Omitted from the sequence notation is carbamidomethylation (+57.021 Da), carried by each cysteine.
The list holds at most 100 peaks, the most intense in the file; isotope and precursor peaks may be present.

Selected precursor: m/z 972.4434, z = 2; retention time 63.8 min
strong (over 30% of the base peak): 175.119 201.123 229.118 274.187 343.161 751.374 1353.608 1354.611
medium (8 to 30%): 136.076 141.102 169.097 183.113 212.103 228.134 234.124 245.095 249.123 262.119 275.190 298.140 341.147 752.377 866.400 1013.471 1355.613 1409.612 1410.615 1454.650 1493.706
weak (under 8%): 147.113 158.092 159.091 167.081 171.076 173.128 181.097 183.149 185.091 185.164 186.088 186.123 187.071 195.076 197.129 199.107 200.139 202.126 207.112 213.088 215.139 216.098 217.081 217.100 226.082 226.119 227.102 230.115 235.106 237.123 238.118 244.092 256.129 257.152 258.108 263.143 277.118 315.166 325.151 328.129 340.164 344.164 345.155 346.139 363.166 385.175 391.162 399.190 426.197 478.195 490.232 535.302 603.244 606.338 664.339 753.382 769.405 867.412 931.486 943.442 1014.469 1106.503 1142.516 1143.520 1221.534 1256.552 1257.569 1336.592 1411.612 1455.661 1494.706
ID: DLNFTPNEFDSFQDVR
Posterior probability: 99%
PTMs: none
Elemental formula: C86H122N22O30
Calculated mass: 1942.8697 Da
Mass error: +1.3 ppm
Explained intensity: 72%
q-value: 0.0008
Residues whose order the peaks leave open: D1-L2, F12-D14
What each peak is:
y1-NH3	158.09
y1	175.12
internal TP-H2O	181.10
internal TP	199.11
internal LN-CO	200.14
a2	201.12
a2 13C	202.13
internal SF-CO	207.11
internal PN	212.10
internal NE-CO	216.10
internal NE-H2O	226.08
internal LN	228.13
b2	229.12
internal NF-CO	234.12
internal SF	235.11
internal NE	244.09
internal FT	249.12
internal NF	262.12
y2	274.19
y2 13C	275.19
internal EF	277.12
a3	315.17
b3-H2O	325.15
internal PNE	341.15
b3	343.16
b3 13C	344.16
internal NFT-H2O	345.16
internal NFT	363.17
internal NEF	391.16
internal DSFQ	478.20
b4	490.23
internal PNEFD	603.24
y5	664.34
y6	751.37
y6 13C	752.38
y6 13C2	753.38
y7	866.40
y8	1013.47
y8 13C	1014.47
y9	1142.52
y9 13C	1143.52
y10	1256.55
y11-NH3	1336.59
y11	1353.61
y11 13C	1354.61
y11 13C2	1355.61
b12-H2O	1409.61
b12-H2O 13C	1410.62
b12-H2O 13C2	1411.61
y12	1454.65
y12 13C	1455.66

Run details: Digested with trypsin. For these spectra the fragmentation method was HCD.